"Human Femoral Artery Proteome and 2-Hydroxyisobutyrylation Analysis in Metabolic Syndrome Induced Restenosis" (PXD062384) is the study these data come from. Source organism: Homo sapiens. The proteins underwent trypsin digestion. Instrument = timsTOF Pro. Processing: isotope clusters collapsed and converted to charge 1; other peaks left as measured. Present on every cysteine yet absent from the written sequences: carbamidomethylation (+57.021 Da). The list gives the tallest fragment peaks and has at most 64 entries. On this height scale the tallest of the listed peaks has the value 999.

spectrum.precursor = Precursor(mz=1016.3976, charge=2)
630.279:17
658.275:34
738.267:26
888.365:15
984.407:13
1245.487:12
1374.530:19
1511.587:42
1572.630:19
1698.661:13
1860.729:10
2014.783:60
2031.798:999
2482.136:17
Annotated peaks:
630.28  a5
658.28  b5
738.27  y5
888.37  b7
984.41  y7
1245.49  y9
1374.53  y10
1511.59  y11
1860.73  y13
2031.80  p
Likeliest peptide: GNYWHETCFVCENCR (prob. 0.90)
Modified residues: only the fixed ones
Formula: C85H118N26O27S3
Calculated mass: 2030.7822 Da
Share of listed intensity explained: 92%
Bonds covered: 7 of 14
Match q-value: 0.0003
Species: Homo sapiens